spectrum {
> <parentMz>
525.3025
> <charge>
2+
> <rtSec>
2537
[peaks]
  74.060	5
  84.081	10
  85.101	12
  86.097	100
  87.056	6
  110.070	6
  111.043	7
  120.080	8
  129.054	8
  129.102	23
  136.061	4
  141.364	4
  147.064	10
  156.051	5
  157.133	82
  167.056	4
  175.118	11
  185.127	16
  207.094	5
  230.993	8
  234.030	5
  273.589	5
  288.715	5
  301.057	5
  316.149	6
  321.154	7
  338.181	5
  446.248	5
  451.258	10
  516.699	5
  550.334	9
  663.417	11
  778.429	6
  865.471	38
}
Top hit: AISDLVIYR
Est. probability: 0.99
PTMs: none; Elemental formula: C48H80N12O14; Theoretical neutral mass: 1048.5917 Da; Precursor mass error: -1.2 ppm; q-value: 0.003; Protein: Zinc finger FYVE domain-containing protein 1 (ZFYVE1, Q9HBF4); Residues: 258-266; Taxon: Homo sapiens; Order taken from the database: A1-I2, S3-D4
Fragment annotation: 86.097 is Imm-L/I, 157.133 is a2, 175.118 is y1, 185.127 is b2, 316.149 is internal ISD, 321.154 is y2-NH3, 338.181 is y2, 451.258 is y3, 550.334 is y4, 663.417 is y5, 865.471 is y7

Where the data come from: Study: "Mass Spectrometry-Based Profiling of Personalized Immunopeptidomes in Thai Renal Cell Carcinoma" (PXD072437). Sample origin: Homo sapiens. Immunopeptidomes of renal cell carcinoma tumours from 13 patients were profiled to find tumour-specific HLA class I ligands and neoantigens. Patient exome sequencing gave personalised protein databases. Peptides were identified by database search and de novo sequencing, and each tumour's peptides were fractionated and run as a fraction series. Conditions of this sample: material: kidney tumour tissue; clinical group: renal cell carcinoma; extract: HLA class I immunopeptides (W6/32 immunoprecipitation); fraction: 4. Digestion enzyme: none used. Acquisition instrument: Q Exactive HF.